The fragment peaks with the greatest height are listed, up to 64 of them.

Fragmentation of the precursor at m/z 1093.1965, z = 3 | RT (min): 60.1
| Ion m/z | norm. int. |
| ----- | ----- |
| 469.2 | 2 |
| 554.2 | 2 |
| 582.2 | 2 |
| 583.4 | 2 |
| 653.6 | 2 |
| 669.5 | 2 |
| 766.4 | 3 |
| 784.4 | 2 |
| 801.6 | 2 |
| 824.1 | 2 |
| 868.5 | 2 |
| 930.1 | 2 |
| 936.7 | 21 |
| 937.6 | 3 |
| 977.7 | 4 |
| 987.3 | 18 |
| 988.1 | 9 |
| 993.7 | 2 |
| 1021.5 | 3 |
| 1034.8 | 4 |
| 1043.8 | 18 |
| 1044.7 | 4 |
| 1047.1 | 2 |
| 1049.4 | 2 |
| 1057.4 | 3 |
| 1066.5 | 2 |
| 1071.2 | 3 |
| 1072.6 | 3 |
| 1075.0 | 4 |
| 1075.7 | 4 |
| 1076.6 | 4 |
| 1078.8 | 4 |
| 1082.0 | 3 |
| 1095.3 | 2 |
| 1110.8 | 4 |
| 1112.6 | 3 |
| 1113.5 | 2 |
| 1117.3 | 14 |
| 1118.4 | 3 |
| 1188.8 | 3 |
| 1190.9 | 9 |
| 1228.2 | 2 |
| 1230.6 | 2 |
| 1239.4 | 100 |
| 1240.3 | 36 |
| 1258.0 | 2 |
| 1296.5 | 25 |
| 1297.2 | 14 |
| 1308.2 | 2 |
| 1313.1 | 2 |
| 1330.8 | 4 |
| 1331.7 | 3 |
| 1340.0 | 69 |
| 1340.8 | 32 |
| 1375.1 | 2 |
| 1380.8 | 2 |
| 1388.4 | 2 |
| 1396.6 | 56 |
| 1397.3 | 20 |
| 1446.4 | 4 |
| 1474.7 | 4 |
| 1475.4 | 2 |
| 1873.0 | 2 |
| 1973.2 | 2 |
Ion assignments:
| m/z | ion |
|---|---|
| 936.7 | y16++ |
| 987.3 | y17++ +T |
| 1043.8 | y18++ +L |
| 1117.3 | y19++ +F |
| 1190.9 | y20++ +F |
| 1239.4 | y21++ +P |
| 1296.5 | y22++ +N |
| 1340.0 | y23++ +S |
| 1396.6 | y24++ +I |
| 583.4 | b6-NH3 |
| 784.4 | b8-NH3 |
| 1047.1 | b19-H2O++ |
Top hit: SENGVISNPFFLTPEESVYEAEALMGKYR (high)
Calculated mass: 3276.5649 Da
Explained intensity: 59%
Backbone bonds with an ion: 9 of 28
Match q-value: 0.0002
Species: Staphylococcus aureus

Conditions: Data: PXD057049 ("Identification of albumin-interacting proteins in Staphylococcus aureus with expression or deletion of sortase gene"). Organism: Staphylococcus aureus. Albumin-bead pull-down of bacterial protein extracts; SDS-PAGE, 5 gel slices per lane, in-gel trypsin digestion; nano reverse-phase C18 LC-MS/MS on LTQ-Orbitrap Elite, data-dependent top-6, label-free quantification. Digest: trypsin. Acquisition details: instrument LTQ Orbitrap Elite, fragmentation CID. Fragment masses are of low resolution, good to about 0.5 m/z.